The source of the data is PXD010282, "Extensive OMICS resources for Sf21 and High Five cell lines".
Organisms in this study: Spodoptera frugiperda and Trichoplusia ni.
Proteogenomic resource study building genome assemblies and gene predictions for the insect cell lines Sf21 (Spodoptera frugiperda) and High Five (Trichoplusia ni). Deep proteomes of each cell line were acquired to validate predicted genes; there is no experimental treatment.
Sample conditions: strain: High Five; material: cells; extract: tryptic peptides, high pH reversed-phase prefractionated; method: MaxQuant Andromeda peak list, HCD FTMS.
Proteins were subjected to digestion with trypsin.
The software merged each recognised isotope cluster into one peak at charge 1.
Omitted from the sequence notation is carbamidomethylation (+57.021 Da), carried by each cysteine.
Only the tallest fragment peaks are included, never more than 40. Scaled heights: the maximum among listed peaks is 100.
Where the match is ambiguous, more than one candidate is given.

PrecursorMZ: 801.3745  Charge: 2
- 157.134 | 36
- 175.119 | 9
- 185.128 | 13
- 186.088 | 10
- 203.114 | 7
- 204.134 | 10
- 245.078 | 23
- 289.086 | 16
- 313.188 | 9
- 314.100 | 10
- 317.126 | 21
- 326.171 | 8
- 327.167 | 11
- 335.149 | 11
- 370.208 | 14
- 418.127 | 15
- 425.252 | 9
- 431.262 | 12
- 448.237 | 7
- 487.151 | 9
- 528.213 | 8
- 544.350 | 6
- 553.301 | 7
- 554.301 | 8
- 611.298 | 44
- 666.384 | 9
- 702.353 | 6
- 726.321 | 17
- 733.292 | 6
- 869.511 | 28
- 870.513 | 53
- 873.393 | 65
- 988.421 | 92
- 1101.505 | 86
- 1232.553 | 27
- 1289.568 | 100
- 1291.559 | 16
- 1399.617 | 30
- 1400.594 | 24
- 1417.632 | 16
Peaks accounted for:
157.134	a2
175.119	y1
185.128	b2
186.088	internal-QG
313.188	b3
317.126	internal-QGM
335.149	y2
370.208	b4
448.237	y3
611.298	y4
726.321	y5
873.393	y6
988.421	y7
1101.505	y8
1232.553	y9
1289.568	y10
1399.617	y11-H2O
1400.594	y11-NH3
1417.632	y11
Best match: AIQGMLDFDYICR, 99%
Calculated monoisotopic mass: 1600.7378 Da
Error: -2.1 ppm
Explained intensity: 70%
Backbone bonds with an ion: 11 of 12
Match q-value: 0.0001
Order not shown by the fragments: A1-I2